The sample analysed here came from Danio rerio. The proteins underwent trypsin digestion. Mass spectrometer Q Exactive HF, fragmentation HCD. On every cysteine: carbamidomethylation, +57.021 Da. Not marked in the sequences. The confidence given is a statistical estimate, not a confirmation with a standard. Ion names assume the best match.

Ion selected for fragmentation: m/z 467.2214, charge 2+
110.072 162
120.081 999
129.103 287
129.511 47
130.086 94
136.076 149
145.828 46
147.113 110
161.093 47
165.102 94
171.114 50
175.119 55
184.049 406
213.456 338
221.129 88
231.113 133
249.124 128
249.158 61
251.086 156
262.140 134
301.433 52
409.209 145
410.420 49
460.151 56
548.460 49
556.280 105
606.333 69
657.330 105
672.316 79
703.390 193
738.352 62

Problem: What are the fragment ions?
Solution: 147.113 [y1 +K]; 262.140 [y2 +D]; 409.209 [y3 +F]; 556.280 [y4 +F]; 657.330 [y5 +T]; 672.316 [b5]; 129.103 [y1-H2O]; 130.086 [y1-NH3]; 249.124 [a2]; 120.081 [imm. F]

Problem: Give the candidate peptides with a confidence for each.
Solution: EFTFFDK (99%)

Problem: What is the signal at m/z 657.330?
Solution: Peak at m/z 657.330, assigned y5: the last 5 residues (TFFDK), charge 1+.

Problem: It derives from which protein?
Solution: Paired amphipathic helix protein Sin3b (sin3b, Q1LYM8), residues 350 to 356.

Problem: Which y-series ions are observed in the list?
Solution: y1, y2, y3, y4 and y5.

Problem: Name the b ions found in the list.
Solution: b5.